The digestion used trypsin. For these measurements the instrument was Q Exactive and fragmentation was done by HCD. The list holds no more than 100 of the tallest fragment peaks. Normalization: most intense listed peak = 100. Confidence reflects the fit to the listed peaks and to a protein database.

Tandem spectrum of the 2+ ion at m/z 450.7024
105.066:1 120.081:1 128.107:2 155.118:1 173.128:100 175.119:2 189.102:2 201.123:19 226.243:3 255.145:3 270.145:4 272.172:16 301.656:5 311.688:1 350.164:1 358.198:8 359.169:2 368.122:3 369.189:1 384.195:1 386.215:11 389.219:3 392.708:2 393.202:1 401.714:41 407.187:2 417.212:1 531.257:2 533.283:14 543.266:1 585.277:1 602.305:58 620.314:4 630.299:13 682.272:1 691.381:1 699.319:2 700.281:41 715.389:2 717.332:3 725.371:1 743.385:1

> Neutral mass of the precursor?
Neutral mass: 899.390 Da; formula: (m/z − 1.00728) × 2.

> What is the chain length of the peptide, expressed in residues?
7 residues long.

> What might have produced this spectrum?
#1 SIS(ph)FNPR (0.99)

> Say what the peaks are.
175.119 = y1, 272.172 = y2, 386.215 = y3, 533.283 = y4, 700.281 = y5, 407.187 = y6^2, 201.123 = b2, 368.122 = b3, 255.145 = y2-NH3, 369.189 = y3-NH3, 602.305 = y5-H3PO4, 682.272 = y5-H2O, 301.656 = y5-H3PO4^2, 715.389 = y6-H3PO4, 358.198 = y6-H3PO4^2, 270.145 = b3-H3PO4, 417.212 = b4-H3PO4, 531.257 = b5-H3PO4, 173.128 = a2, 401.714 = prec-H3PO4^2, 359.169 = int. FNP, 120.081 = imm. F

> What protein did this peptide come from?
Metal tolerance protein C2 (MTPC2, Q6ICY4), residues 4 to 10 (not unique: other genes encoding it, 4).

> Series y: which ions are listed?
y1, y2, y3, y4, y5 and y6.

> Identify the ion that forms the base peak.
The peak at m/z 173.128 is a2: the first 2 residues (SI), charge 1+, minus CO.

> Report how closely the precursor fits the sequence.
The calculated m/z comes out at 450.7024, for an error of 0.0 ppm.